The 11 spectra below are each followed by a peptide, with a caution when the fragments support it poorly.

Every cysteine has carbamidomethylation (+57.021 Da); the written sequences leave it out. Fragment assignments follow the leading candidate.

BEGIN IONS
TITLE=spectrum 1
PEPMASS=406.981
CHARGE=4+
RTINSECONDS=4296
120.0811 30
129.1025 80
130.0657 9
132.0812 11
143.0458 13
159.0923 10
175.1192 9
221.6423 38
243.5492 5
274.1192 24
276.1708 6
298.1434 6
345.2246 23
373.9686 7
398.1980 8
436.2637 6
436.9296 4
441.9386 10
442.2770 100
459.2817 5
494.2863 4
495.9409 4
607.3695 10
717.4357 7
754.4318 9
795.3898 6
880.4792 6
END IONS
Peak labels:
y1 +R	175.1192
y3 +GL	345.2246
y4 +P	442.2770
y4++	221.6423
y6 +FK	717.4357
y8++ +SI	459.2817
y11+++ +HRI	441.9386
b4++	298.1434
b6 +IS	795.3898
b6++	398.1980
a2	274.1192
int(FK)	276.1708
int(HRIS)	494.2863
imm(F)	120.0811
imm(W)	159.0923
Candidates: {"DWHRISIFKPGLR": "99%"}
Elemental formula: C76H117N23O17
Calculated monoisotopic mass: 1623.8998 Da
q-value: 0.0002
Organism: Trichoplusia ni

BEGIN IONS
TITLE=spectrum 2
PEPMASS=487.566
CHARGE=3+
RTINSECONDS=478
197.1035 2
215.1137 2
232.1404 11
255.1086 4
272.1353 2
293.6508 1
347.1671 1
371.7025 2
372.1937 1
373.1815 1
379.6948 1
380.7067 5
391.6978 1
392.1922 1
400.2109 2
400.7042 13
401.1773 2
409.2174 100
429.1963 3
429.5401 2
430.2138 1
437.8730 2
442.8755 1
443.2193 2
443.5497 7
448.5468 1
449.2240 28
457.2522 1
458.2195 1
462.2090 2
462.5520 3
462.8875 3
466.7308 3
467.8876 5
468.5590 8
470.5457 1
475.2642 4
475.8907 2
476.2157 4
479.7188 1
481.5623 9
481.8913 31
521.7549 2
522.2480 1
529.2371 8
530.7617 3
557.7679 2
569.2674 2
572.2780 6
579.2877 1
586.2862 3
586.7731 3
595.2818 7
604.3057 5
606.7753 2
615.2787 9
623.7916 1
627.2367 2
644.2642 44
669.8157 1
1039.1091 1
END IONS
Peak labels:
y2 +RG	232.1404
y3 +D	347.1671
y4 +K	475.2642
y5 +E	604.3057
y6++ +R	380.7067
y7++ +G	409.2174
y8++ +D	466.7308
y9++ +Q	530.7617
y10++ +E	595.2818
y11+++ +R	449.2240
b2 +DR	272.1353
b3 +E	401.1773
b4 +Q	529.2371
b5 +D	644.2642
b7++ +GR	429.1963
b9++ +EK	557.7679
b10++ +D	615.2787
y2-NH3	215.1137
y4-H2O	457.2522
y5-H2O++	293.6508
y6-H2O++	371.7025
y6-NH3++	372.1937
y7-H2O++	400.2109
y7-NH3++	400.7042
y8-NH3++	458.2195
y9-H2O++	521.7549
y9-NH3++	522.2480
y10-NH3++	586.7731
b2-NH3	255.1086
b5-NH3	627.2367
a3	373.1815
parent-H2O+++	481.5623
parent-NH3+++	481.8913
Candidates: {"DREQDGREKDRG": "99%"}
Elemental formula: C55H93N23O24
Calculated monoisotopic mass: 1459.6764 Da
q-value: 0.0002
Organism: Trichoplusia ni

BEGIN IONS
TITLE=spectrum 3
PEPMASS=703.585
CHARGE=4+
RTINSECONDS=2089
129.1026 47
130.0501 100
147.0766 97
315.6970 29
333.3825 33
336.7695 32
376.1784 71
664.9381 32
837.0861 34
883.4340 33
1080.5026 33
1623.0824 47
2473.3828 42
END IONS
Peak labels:
y1 +Q	147.0766
y7	883.4340
b6++	376.1784
b9 +ITD	1080.5026
y1-NH3	130.0501
Candidates: {"DEHNRVITDSTDKTTTNNRYTTTQ": "60%", "something else": "40%"}

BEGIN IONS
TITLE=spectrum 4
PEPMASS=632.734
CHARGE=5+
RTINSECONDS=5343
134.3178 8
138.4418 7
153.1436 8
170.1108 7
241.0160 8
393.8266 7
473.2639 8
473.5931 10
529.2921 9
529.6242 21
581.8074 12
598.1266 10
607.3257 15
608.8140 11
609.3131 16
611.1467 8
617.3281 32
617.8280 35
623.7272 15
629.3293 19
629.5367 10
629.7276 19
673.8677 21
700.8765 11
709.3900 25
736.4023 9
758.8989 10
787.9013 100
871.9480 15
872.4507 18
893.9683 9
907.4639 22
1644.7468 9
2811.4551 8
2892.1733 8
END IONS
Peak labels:
y9++	581.8074
y10++ +A	617.3281
y11++ +L	673.8677
y12++ +A	709.3900
y12+++	473.2639
y14+++ +PA	529.2921
b15++	787.9013
b17++ +PA	871.9480
b18++ +A	907.4639
y10-NH3++	608.8140
y12-NH3++	700.8765
parent-NH3^5	629.3293
y10-NH3++ 13C	609.3131
y10++ 13C	617.8280
b17++ 13C	872.4507
Candidates: {"DALRVSLFSGRAADDPAALAAFERARREQ": "60%", "something else": "40%"}

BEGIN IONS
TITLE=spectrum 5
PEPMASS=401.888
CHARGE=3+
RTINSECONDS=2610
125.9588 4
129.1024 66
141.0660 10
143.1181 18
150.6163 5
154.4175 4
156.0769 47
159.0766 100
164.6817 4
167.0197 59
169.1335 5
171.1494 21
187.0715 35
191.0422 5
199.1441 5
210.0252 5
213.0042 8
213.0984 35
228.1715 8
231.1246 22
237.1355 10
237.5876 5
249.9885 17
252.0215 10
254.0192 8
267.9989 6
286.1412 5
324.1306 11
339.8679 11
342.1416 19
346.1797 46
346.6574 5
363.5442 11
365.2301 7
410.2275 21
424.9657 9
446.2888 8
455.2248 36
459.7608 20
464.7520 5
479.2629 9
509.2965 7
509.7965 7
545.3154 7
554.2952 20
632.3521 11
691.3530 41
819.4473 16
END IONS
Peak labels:
y1 +H	156.0769
y2 +G	213.0984
y3 +E	342.1416
y4 +L	455.2248
y5 +V	554.2952
y6 +H	691.3530
y6++	346.1797
y7 +K	819.4473
y7++	410.2275
y8++ +V	459.7608
y9++ +V	509.2965
y9+++	339.8679
y10+++ +A	363.5442
b2 +DA	187.0715
b3 +V	286.1412
y3-H2O	324.1306
b6-H2O	632.3521
a2	159.0766
int(VV-CO)	171.1494
int(VV)	199.1441
int(VK)	228.1715
int(HV)	237.1355
int(VKH)	365.2301
int(HVLE)	479.2629
y9++ 13C	509.7965
Candidates: {"DAVVKHVLEGH": "99%"}
Elemental formula: C53H86N16O16
Calculated monoisotopic mass: 1202.6408 Da
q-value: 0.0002
Organism: Trichoplusia ni

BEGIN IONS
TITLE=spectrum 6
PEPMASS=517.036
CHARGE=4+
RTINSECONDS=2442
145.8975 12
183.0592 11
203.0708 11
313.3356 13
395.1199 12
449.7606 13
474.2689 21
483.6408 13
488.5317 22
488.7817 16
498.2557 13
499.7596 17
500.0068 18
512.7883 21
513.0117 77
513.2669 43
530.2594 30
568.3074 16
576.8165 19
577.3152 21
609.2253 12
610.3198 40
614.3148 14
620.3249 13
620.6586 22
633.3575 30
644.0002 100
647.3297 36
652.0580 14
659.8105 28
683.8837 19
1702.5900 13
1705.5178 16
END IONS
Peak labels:
y4	474.2689
y8++	512.7883
y9++ +Q	576.8165
y10++ +L	633.3575
y11++ +T	683.8837
y9-NH3++	568.3074
y9++ 13C	577.3152
Candidates: {"DLRSVQTLQRKHEGLER": "90%"}
Elemental formula: C86H149N31O28
Calculated monoisotopic mass: 2064.1188 Da
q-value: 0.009
Organism: Trichoplusia ni

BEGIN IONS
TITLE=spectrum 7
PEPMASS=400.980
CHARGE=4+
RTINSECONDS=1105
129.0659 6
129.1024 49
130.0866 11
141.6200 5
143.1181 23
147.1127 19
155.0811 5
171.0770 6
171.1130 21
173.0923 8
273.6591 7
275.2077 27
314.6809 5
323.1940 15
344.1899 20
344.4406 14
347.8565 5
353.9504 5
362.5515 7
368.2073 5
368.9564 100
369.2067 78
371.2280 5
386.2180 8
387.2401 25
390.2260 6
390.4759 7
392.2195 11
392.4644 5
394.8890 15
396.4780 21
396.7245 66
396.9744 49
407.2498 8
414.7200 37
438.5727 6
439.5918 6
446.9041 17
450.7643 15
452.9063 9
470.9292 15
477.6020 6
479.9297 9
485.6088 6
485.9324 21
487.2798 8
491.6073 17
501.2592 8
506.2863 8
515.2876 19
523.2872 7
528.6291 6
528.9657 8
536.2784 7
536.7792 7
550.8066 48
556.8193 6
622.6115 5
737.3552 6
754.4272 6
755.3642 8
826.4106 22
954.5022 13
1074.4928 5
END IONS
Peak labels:
y1 +K	147.1127
y6++	387.2401
y8++ +AE	487.2798
b5++	314.6809
b7++ +AE	414.7200
y1-H2O	129.1024
y1-NH3	130.0866
y9-NH3++	556.8193
parent-H2O++++	396.4780
parent-NH3++++	396.7245
parent-NH3++++ 13C	396.9744
Candidates: {"[+42.0106]-SRSVRAETRNRVK": "90%"}
Elemental formula: C64H117N27O21
Calculated monoisotopic mass: 1599.8917 Da
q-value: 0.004
Organism: Trichoplusia ni

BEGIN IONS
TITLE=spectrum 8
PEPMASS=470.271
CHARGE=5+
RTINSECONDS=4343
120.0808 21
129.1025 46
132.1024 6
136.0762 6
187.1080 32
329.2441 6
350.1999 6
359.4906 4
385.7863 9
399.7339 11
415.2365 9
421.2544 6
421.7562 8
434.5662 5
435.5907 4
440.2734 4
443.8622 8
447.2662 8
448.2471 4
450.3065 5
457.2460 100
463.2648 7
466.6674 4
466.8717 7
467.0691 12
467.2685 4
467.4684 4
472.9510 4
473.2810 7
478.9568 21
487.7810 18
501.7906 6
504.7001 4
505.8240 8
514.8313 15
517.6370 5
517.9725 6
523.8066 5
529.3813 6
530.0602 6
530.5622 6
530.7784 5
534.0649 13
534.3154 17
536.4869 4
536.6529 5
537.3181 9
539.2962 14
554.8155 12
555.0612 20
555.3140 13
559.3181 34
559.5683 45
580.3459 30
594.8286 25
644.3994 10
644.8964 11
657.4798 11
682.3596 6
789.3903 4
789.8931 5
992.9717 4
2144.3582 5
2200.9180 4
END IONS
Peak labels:
y1 +L	132.1024
y4 +RLK	529.3813
y5 +K	657.4798
y5++	329.2441
y6++ +I	385.7863
y7++ +E	450.3065
y8++ +E	514.8313
y9++ +M	580.3459
y10++ +K	644.3994
y11+++ +F	478.9568
y18^5	447.2662
b7++	399.7339
b8++ +D	457.2460
b9++ +F	530.7784
b10++ +K	594.8286
b13++ +MEE	789.3903
y8-H2O++	505.8240
b5-H2O	537.3181
b8-H2O++	448.2471
a2	187.1080
parent-H2O^5	466.6674
parent-NH3^5	466.8717
imm(F)	120.0808
parent-NH3^5 13C	467.0691
parent-NH3^5 13C2	467.2685
parent-NH3^5 13C3	467.4684
y10++ 13C	644.8964
b13++ 13C	789.8931
Candidates: {"DVLARRSDFKMEEIKRLKL": "99%"}
Elemental formula: C103H179N31O29S
Calculated monoisotopic mass: 2346.3206 Da
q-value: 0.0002
Organism: Trichoplusia ni

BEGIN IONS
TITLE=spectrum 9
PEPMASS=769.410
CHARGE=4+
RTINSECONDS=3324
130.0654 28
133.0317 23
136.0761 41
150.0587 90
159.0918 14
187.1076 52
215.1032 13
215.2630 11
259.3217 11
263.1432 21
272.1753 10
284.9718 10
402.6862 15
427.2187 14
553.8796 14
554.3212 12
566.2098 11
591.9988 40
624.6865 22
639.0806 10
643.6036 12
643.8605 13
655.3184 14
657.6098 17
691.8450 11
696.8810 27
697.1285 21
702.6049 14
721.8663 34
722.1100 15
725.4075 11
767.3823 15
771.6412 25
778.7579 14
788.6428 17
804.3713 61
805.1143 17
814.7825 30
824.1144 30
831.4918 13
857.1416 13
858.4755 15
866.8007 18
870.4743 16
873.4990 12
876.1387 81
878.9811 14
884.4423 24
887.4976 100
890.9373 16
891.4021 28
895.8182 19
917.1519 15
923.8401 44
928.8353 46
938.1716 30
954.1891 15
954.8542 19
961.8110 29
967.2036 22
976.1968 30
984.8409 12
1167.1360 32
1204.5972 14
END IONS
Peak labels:
y1 +M	150.0587
y2 +I	263.1432
y10	1204.5972
y24+++	954.1891
b2 +DV	215.1032
b15++	887.4976
b15+++	591.9988
b20++	1167.1360
b21+++ +H	824.1144
b22+++ +V	857.1416
b23+++ +G	876.1387
b24+++ +W	938.1716
b15-NH3++	878.9811
a2	187.1076
imm(W)	159.0918
Candidates: {"DVITSRKHKTRHSLNPPVEHHVGWIM": "90%"}
Elemental formula: C136H216N44O36S
Calculated monoisotopic mass: 3073.6145 Da
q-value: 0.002
Organism: Trichoplusia ni

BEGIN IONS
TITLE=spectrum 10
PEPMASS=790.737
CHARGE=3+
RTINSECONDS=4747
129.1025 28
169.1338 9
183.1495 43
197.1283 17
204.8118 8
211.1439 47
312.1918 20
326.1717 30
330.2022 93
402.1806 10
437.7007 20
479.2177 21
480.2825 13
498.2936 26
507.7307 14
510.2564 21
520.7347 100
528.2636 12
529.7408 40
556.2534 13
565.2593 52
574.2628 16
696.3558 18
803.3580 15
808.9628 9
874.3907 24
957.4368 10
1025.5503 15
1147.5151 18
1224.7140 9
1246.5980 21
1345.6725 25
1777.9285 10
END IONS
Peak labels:
y3 +PLT	330.2022
y5 +PA	498.2936
y10	1025.5503
b9	803.3580
b9++	402.1806
b10 +A	874.3907
b10++	437.7007
b13 +TTA	1147.5151
b13++	574.2628
b14 +V	1246.5980
b15 +V	1345.6725
y3-H2O	312.1918
y5-H2O	480.2825
b11-H2O	957.4368
b11-H2O++	479.2177
b12-H2O++	529.7408
b13-H2O++	565.2593
int(VP-CO)	169.1338
int(PL-CO)	183.1495
int(VP)	197.1283
int(PL)	211.1439
int(PVE)	326.1717
int(PVETT)	528.2636
Candidates: {"DGSKESAGAATTAVVPVETTPAPLT": "90%"}
Elemental formula: C101H168N26O39
Calculated monoisotopic mass: 2369.1962 Da
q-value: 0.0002
Organism: Trichoplusia ni

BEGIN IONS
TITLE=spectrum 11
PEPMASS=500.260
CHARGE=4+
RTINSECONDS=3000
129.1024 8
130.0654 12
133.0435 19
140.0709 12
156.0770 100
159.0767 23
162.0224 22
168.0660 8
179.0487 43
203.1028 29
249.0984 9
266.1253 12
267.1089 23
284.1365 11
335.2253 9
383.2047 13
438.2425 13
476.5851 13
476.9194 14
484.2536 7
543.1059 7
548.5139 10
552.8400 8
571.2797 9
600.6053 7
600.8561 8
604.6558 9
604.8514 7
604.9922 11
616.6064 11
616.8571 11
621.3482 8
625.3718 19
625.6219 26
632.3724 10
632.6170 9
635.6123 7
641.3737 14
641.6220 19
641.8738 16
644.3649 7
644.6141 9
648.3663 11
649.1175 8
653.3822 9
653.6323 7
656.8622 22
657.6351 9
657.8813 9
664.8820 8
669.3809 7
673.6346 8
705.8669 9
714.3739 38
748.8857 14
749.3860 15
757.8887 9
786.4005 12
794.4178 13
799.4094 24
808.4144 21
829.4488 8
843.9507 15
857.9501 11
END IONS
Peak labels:
y1 +H	156.0770
y2 +Q	284.1365
y3 +V	383.2047
y4 +T	484.2536
y5 +S	571.2797
y15+++	604.6558
b11++	656.8622
b11+++	438.2425
b12++ +D	714.3739
b12+++	476.5851
b13++ +S	757.8887
b14++ +T	808.4144
b15++ +V	857.9501
y2-H2O	266.1253
y2-NH3	267.1089
b12-NH3++	705.8669
b13-H2O++	748.8857
b14-H2O++	799.4094
a2	159.0767
b12+++ 13C	476.9194
y15+++ 13C	604.9922
b13-H2O++ 13C	749.3860
Candidates: {"DAKRLIGREWSDSTVQH": "90%"}
Elemental formula: C85H136N28O28
Calculated monoisotopic mass: 1997.0079 Da
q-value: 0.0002

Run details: This one is from Trichoplusia ni. Sample details: strain: High Five cells; material: purified recombinant human UBR4/KCMF1/CALM1 complex with copurified insect proteins; extract: HisTrap affinity and size-exclusion purification. Cleavage enzyme: Asp-N. Spectra were recorded on Orbitrap Exploris 480 using HCD fragmentation.